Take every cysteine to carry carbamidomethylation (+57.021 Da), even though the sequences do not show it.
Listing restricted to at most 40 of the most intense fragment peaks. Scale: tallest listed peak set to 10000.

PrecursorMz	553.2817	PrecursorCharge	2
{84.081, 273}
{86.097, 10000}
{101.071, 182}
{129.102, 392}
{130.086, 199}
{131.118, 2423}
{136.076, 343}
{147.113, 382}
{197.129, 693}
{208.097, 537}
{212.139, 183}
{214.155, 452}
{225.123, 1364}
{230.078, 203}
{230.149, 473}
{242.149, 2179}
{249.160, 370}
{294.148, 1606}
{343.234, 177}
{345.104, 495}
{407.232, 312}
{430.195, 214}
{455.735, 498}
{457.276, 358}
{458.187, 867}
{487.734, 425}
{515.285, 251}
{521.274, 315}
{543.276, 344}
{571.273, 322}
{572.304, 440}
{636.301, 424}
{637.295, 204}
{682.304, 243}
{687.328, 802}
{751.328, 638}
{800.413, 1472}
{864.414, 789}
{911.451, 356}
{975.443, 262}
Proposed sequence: IQIDDNIM(ox)K
Confidence: 99%
Next best: none close
Monoisotopic mass: 1104.5485 Da
Precursor error: +0.3 ppm
Matched intensity: 79%
Cleavages seen: 7 of 8
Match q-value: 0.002
Observed mass: 1104.549 Da
Order not shown by the fragments: I1-Q2
Peaks accounted for:
84.081: immonium K-NH3
86.097: immonium L/I
101.071: immonium Q
129.102: y1-H2O
130.086: y1-NH3
147.113: y1
214.155: a2
225.123: b2-NH3
230.078: int. DN
230.149: y2-CH4SO
242.149: b2
294.148: y2
343.234: y3-CH4SO
345.104: int. DDN
407.232: y3
457.276: y4-CH4SO
458.187: int. IDDN
487.734: y8-H2O++
521.274: y4
572.304: y5-CH4SO
636.301: y5
682.304: b6-NH3
687.328: y6-CH4SO
751.328: y6
800.413: y7-CH4SO
864.414: y7
975.443: y8-NH3

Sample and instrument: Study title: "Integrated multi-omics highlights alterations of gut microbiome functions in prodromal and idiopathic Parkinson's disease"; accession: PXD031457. Conditions of this sample: organism: human gut metagenome; material: feces; clinical group: idiopathic REM sleep behaviour disorder. Digestion of the proteins employed trypsin. Source instrument: Q Exactive HF.